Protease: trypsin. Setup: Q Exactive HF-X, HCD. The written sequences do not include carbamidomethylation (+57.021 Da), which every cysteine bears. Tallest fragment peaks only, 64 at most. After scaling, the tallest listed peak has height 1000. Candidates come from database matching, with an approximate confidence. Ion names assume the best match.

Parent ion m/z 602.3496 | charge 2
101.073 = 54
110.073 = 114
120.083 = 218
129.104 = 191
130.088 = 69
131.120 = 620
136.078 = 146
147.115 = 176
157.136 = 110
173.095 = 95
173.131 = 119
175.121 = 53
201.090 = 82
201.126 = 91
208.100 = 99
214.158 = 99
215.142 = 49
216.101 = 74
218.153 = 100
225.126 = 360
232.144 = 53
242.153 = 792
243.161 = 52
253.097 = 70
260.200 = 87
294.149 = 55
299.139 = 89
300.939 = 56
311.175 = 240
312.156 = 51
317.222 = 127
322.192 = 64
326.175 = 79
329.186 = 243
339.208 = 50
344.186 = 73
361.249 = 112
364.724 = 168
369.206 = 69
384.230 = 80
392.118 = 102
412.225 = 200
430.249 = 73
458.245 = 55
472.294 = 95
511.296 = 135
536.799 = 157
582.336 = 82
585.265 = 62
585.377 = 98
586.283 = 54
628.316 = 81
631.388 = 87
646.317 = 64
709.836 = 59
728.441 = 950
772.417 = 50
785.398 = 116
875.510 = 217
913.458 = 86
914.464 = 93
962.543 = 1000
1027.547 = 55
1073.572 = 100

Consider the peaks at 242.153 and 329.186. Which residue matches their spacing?
The separation is 87.033, consistent with serine (S) at residue mass 87.032.

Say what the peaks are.
101.07 (imm Q); 120.08 (imm F); 129.10 (y1-H2O); 130.09 (y1-NH3); 147.12 (y1); 201.13 (y2-NH3); 214.16 (a2); 216.10 (internal QS); 218.15 (y2); 225.13 (b2-NH3); 242.15 (b2); 299.14 (internal PSN); 311.18 (b3-H2O); 312.16 (b3-NH3); 317.22 (y3); 329.19 (b3); 364.72 (y7++); 412.23 (internal PSNI); 458.25 (b4-H2O); 511.30 (internal PSNIV); 536.80 (y10-H2O++); 582.34 (internal PSNIVA); 631.39 (y6); 728.44 (y7); 875.51 (y8); 962.54 (y9); 1073.57 (y10-NH3)

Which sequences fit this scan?
LQSFPSNIVAK (confidence 99%)